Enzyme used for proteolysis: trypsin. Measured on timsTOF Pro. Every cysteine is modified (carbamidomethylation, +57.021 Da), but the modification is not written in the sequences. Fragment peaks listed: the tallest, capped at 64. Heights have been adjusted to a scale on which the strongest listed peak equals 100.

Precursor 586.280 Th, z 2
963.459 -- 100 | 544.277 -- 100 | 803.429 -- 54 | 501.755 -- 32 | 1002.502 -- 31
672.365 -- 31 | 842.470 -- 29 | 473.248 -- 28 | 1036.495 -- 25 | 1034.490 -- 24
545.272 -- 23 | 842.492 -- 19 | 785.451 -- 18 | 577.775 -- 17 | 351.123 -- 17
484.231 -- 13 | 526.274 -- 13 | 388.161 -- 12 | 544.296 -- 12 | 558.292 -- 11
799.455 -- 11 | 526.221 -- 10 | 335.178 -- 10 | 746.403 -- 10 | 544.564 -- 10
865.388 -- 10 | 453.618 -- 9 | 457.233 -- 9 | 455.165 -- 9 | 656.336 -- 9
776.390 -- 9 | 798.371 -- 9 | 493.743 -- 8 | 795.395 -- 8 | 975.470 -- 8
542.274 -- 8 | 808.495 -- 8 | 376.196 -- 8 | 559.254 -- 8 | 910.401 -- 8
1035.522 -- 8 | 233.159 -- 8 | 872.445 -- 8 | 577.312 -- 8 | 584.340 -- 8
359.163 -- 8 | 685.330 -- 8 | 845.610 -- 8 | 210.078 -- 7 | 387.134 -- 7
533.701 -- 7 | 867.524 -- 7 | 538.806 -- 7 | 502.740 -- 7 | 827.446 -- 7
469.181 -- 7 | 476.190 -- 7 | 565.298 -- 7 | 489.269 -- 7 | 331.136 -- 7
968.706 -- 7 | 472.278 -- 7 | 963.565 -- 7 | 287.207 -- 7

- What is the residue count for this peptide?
  11 amino acid residues.

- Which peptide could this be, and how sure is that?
  - HACGGSLLNSR [99%]

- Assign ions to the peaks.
  b3-H2O+ = 351.12 | y3-NH3+ = 359.16 | y3+ = 376.20 | y4+ = 489.27 | prec-NH3++ = 577.78 | y5-H2O+ = 584.34 | y6-NH3+ = 672.37 | y7+ = 746.40 | y8+ = 803.43 | b9+ = 910.40 | y9+ = 963.46 | y10+ = 1034.49

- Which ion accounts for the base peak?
  The ion at m/z 963.459 is y9+, corresponding to the last 9 residues (CGGSLLNSR), charge 1+.

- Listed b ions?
  b9.

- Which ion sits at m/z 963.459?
  m/z 963.459 is labelled y9+, which refers to the last 9 residues (CGGSLLNSR), charge 1+.

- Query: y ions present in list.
  y3, y4, y7, y8, y9 and y10.